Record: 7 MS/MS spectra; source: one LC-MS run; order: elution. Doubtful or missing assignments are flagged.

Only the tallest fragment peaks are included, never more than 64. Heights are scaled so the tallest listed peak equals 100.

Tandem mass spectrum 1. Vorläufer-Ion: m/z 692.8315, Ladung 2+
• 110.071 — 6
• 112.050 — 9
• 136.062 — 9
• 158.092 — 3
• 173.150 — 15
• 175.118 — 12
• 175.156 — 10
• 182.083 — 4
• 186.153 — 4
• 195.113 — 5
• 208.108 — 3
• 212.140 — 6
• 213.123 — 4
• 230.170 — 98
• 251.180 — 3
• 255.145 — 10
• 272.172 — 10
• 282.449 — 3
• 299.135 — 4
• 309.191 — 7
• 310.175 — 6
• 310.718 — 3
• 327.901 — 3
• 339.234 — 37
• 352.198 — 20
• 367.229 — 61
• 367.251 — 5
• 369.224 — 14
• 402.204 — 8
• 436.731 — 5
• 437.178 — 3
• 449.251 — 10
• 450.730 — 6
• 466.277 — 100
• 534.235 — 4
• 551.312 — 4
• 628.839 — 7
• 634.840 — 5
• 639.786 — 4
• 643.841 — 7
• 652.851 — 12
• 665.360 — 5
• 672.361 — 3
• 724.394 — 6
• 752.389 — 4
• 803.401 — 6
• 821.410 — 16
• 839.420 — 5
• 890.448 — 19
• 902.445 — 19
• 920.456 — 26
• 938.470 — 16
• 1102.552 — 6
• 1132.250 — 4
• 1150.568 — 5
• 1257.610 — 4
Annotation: {"y1": 175.12, "y2": 272.17, "y3": 369.22, "y4": 466.28, "b1": 367.23, "b3": 551.31, "b5": 665.36, "b6": 752.39, "y1-NH3": 158.09, "y2-NH3": 255.15, "y3-NH3": 352.20, "y4-NH3": 449.25, "y10-H3PO4": 920.46, "b7-H3PO4": 821.41, "a1": 339.23, "a6": 724.39, "p-H3PO4²⁺": 643.84, "internal PP": 195.11, "internal PSGG": 299.14, "H immonium": 110.07, "intact tag": 230.17}
Possible identities: {"[TMT6plex]-HPSGGSS[Phospho]PPPR": 0.98}
Species: Homo sapiens

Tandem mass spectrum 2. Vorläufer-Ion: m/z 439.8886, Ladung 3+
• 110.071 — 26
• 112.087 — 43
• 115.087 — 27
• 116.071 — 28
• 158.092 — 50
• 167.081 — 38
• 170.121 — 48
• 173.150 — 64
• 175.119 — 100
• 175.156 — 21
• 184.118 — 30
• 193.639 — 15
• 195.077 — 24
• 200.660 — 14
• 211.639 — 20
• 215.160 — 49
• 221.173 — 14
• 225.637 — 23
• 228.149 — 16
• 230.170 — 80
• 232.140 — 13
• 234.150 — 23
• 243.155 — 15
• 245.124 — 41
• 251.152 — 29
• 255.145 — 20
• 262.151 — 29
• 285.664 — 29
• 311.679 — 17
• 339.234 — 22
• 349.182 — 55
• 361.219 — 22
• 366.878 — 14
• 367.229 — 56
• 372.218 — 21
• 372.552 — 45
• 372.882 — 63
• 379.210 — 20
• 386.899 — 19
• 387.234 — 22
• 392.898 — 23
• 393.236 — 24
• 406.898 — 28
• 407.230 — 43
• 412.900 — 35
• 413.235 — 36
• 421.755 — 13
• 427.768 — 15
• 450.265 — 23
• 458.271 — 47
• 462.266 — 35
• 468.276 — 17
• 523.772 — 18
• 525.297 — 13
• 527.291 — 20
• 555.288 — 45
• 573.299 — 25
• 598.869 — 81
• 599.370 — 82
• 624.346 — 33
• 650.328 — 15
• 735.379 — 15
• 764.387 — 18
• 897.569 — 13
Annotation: {"y1": 175.12, "y2": 262.15, "y3": 361.22, "y4": 458.27, "b1": 367.23, "b1²⁺": 184.12, "b2": 468.28, "y1-NH3": 158.09, "y2-NH3": 245.12, "y5-H3PO4": 527.29, "y6-H3PO4": 624.35, "b2-H2O": 450.27, "b2-H2O²⁺": 225.64, "a1": 339.23, "p-H3PO4³⁺": 407.23, "H immonium": 110.07, "R-NH3 immonium": 112.09, "intact tag": 230.17}
Possible identities: {"[TMT6plex]-HTQPS[Phospho]PVSR": 0.98}
Species: Homo sapiens

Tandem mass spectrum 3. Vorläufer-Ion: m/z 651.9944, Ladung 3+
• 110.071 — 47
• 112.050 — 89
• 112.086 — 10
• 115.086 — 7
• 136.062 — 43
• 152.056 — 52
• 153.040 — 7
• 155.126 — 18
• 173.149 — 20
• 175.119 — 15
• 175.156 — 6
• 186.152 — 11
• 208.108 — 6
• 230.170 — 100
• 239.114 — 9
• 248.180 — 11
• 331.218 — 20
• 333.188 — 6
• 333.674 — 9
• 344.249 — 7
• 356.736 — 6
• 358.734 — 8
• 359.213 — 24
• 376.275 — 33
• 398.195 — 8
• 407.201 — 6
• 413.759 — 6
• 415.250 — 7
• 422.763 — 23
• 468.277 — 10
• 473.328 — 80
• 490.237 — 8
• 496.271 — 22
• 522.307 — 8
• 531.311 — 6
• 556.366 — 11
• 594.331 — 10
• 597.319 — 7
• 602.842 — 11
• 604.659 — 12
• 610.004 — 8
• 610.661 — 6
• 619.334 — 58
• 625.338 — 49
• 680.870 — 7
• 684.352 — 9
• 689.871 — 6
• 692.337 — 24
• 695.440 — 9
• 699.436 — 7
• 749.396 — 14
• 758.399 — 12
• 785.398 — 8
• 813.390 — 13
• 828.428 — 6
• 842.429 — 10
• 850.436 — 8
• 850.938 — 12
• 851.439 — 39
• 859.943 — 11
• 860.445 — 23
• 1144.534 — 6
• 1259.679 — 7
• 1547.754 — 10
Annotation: {"y1": 376.28, "y2": 473.33, "b1": 359.21, "b2": 496.27, "b3": 597.32, "b4": 684.35, "b5": 813.39, "b5²⁺": 407.20, "b8": 1144.53, "y3-H3PO4": 556.37, "y4-H3PO4²⁺": 356.74, "y7-H3PO4²⁺": 522.31, "y9-H3PO4": 1259.68, "y10-H3PO4²⁺": 680.87, "y11-H3PO4²⁺": 749.40, "b4-H2O²⁺": 333.67, "b5-H2O²⁺": 398.20, "b10-H3PO4²⁺": 692.34, "a1": 331.22, "a2": 468.28, "a5": 785.40, "p-H3PO4³⁺": 619.33, "H immonium": 110.07, "R-NH3 immonium": 112.09, "intact tag": 230.17}
Possible identities: {"[TMT6plex]-EHTSETTERT[Phospho]PK[TMT6plex]": 0.99}
Species: Homo sapiens

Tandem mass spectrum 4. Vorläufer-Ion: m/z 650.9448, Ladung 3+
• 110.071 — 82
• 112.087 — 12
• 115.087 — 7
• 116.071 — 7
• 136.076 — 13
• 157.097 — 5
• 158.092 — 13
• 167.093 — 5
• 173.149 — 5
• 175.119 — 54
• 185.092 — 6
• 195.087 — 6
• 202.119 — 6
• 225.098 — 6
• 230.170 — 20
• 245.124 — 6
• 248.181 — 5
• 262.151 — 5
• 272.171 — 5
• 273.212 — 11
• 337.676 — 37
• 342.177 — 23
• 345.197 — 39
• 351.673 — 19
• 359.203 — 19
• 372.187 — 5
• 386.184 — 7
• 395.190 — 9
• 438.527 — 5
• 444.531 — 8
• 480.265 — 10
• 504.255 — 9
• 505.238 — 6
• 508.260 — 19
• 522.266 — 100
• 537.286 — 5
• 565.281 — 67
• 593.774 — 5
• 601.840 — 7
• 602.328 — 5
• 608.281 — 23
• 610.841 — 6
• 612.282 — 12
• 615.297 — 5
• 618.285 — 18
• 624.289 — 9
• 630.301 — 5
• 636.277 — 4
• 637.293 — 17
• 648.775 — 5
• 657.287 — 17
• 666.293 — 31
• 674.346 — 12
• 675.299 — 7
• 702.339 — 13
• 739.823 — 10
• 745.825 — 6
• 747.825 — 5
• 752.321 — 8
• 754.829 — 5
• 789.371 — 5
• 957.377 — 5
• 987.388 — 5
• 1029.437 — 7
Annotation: {"y1": 175.12, "y2": 262.15, "y3": 359.20, "y4": 522.27, "y5": 637.29, "y6": 752.32, "b1": 345.20, "b2": 508.26, "b3": 565.28, "b4": 702.34, "b4²⁺": 351.67, "b5": 789.37, "b5²⁺": 395.19, "y1-NH3": 158.09, "y2-NH3": 245.12, "y3-NH3": 342.18, "y4-H2O": 504.26, "y4-NH3": 505.24, "y13-H3PO4²⁺": 754.83, "b5-H2O²⁺": 386.18, "b10-H3PO4²⁺": 666.29, "b11-H3PO4²⁺": 747.83, "a2": 480.27, "a3": 537.29, "a4": 674.35, "p-H3PO4³⁺": 618.29, "internal PS-CO": 157.10, "internal GH-CO": 167.09, "internal PS": 185.09, "internal GH": 195.09, "internal HS": 225.10, "H immonium": 110.07, "R-NH3 immonium": 112.09, "Y immonium": 136.08, "intact tag": 230.17}
Possible identities: {"[TMT6plex]-DYGHSS[Phospho]SRDDYPSR": 0.50, "[TMT6plex]-DYGHSSS[Phospho]RDDYPSR": 0.45}

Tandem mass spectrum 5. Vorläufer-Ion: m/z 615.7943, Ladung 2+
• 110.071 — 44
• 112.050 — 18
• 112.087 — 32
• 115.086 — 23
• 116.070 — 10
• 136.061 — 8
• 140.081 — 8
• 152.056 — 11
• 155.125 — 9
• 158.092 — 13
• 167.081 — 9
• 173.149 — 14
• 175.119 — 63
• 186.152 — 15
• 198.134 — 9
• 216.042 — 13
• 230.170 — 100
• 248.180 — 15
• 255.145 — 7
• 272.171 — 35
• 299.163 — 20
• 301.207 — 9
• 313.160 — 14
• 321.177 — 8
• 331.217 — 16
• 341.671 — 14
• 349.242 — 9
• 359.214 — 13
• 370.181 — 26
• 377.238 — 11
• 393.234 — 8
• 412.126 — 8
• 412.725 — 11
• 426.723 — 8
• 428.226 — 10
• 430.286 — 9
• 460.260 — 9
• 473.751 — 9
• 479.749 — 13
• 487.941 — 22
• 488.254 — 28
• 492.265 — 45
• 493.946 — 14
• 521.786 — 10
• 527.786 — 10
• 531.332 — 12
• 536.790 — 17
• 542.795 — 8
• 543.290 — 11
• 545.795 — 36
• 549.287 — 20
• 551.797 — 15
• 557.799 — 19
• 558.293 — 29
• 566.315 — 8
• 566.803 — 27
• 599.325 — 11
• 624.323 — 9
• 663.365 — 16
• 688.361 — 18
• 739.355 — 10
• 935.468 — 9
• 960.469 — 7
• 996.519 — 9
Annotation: {"y1": 175.12, "b1": 377.24, "b2": 492.27, "b3": 549.29, "y1-NH3": 158.09, "y3-NH3": 412.13, "y4-H3PO4": 428.23, "y6-H3PO4²⁺": 321.18, "b4-NH3": 688.36, "b7-H3PO4²⁺": 479.75, "a1": 349.24, "p-H3PO4²⁺": 566.80, "R-NH3 immonium": 112.09, "intact tag": 230.17}
Possible identities: {"[TMT6plex]-FDGRPSS[Phospho]R": 0.90, "[TMT6plex]-FDGRPS[Phospho]SR": 0.05}
Species: Homo sapiens

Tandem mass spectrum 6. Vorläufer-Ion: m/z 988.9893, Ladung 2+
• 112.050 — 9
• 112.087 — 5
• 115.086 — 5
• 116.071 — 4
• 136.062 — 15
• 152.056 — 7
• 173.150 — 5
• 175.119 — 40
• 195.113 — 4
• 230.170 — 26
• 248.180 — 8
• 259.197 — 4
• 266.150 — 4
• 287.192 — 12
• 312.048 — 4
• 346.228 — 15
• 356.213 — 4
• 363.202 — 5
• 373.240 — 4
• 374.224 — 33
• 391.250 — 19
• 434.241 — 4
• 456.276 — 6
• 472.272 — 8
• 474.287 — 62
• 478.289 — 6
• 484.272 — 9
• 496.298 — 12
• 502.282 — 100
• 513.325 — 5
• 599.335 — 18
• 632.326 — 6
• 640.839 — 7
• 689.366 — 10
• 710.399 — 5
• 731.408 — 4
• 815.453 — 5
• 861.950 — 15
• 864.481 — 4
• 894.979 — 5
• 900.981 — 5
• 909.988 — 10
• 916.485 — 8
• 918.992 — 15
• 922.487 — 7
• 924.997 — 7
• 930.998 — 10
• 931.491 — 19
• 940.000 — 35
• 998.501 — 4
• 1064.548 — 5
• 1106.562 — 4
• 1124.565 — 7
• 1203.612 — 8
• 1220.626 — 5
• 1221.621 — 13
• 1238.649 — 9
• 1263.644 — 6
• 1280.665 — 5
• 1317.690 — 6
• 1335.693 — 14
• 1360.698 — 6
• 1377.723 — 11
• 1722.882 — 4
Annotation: {"y1": 175.12, "b1": 287.19, "b2": 374.22, "b3": 502.28, "b4": 599.34, "b7": 864.48, "b9": 1064.55, "y4-H3PO4": 513.33, "y7-H3PO4": 815.45, "y12-H3PO4": 1280.67, "y12-H3PO4²⁺": 640.84, "y13-H3PO4": 1377.72, "y13-H3PO4²⁺": 689.37, "b2-H2O": 356.21, "b3-H2O": 484.27, "a1": 259.20, "a2": 346.23, "a3": 474.29, "p-H3PO4²⁺": 940.00, "internal PP": 195.11, "internal PPA": 266.15, "internal PPPA": 363.20, "internal PPPAA": 434.24, "R-NH3 immonium": 112.09, "intact tag": 230.17}
Possible identities: {"[TMT6plex]-GSQPPPAAESQSS[Phospho]LRR": 0.75, "[TMT6plex]-GSQPPPAAESQS[Phospho]SLRR": 0.20, "[TMT6plex]-GSQPPPAAES[Phospho]QSSLRR": 0.05}
Species: Homo sapiens

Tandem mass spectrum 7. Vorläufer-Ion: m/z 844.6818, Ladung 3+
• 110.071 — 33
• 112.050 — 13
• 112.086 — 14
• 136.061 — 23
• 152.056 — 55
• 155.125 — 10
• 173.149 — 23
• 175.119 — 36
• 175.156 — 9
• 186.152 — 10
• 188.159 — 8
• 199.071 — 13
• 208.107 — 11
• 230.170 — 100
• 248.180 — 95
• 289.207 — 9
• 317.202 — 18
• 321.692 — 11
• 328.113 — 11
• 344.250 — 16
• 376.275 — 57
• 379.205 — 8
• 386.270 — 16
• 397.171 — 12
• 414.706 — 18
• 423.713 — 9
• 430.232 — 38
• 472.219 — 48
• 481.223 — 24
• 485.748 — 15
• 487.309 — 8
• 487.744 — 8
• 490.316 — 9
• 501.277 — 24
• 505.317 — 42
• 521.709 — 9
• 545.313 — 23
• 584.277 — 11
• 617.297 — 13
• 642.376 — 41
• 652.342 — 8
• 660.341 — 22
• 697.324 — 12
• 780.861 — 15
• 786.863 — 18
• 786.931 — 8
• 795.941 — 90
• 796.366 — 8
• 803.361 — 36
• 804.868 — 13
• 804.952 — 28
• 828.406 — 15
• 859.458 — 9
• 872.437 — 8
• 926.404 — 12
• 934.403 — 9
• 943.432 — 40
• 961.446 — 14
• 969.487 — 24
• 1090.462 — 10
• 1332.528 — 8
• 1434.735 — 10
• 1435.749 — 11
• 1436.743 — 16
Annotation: {"y1": 376.28, "y2": 505.32, "y3": 642.38, "y3²⁺": 321.69, "y4²⁺": 379.21, "y5": 872.44, "y6": 969.49, "b1": 386.27, "y2-H2O": 487.31, "y8-H3PO4²⁺": 584.28, "y10-H3PO4²⁺": 697.32, "b5-H3PO4": 828.41, "b5-H3PO4²⁺": 414.71, "b6-H3PO4": 943.43, "b6-H3PO4²⁺": 472.22, "internal DDP": 328.11, "H immonium": 110.07, "R-NH3 immonium": 112.09, "intact tag": 230.17}
Possible identities: {"[TMT6plex]-RES[Phospho]EDDPES[Phospho]EPDDHEK[TMT6plex]": 0.99}
Species: Homo sapiens

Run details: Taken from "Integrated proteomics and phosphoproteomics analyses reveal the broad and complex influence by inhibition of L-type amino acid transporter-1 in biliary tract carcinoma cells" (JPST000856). This sample is of Homo sapiens origin. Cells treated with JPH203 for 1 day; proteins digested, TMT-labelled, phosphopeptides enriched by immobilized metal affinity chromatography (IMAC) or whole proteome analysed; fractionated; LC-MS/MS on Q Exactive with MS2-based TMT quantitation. Digested with trypsin. Spectra were acquired on Q Exactive.